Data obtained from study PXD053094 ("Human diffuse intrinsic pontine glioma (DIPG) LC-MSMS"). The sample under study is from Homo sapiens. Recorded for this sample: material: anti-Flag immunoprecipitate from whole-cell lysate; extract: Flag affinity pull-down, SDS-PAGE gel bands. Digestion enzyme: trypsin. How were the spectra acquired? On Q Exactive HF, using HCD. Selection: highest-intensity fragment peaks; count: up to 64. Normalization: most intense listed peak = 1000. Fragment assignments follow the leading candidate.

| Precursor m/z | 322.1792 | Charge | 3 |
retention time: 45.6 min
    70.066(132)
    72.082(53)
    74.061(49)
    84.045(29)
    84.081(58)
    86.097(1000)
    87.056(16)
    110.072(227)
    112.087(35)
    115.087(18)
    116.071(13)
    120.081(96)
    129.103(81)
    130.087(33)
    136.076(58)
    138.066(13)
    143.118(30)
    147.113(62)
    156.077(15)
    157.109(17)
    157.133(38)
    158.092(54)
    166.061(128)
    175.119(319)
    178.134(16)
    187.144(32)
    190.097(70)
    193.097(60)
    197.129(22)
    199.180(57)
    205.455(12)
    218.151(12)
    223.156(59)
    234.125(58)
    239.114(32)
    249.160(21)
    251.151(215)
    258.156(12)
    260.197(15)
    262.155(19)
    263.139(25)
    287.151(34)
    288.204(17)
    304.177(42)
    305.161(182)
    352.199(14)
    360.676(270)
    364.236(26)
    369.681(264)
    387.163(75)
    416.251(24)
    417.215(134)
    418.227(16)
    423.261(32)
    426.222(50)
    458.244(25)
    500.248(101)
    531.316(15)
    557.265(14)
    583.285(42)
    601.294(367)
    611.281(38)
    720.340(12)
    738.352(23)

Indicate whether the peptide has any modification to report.
No modification to report.

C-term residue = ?
R, arginine.

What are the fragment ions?
175.12 = y1, 601.29 = y5, 738.35 = y6, 369.68 = y6++, 426.22 = y7++, 364.24 = b3, 157.11 = y1-H2O, 158.09 = y1-NH3, 583.29 = y5-H2O, 720.34 = y6-H2O, 360.68 = y6-H2O++, 417.22 = y7-H2O++, 199.18 = a2, 223.16 = LH-CO internal, 251.15 = LH internal, 70.07 = immonium P, 84.05 = immonium E-H2O, 86.10 = immonium L/I, 110.07 = immonium H, 112.09 = immonium R-NH3

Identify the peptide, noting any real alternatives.
LLHAEPER, probability 95%

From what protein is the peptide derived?
3'-5' exoribonuclease HELZ2 (HELZ2, Q9BYK8), residues 1368 to 1375.

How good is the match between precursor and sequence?
The computed m/z is 322.1785; the error is therefore +2.1 ppm.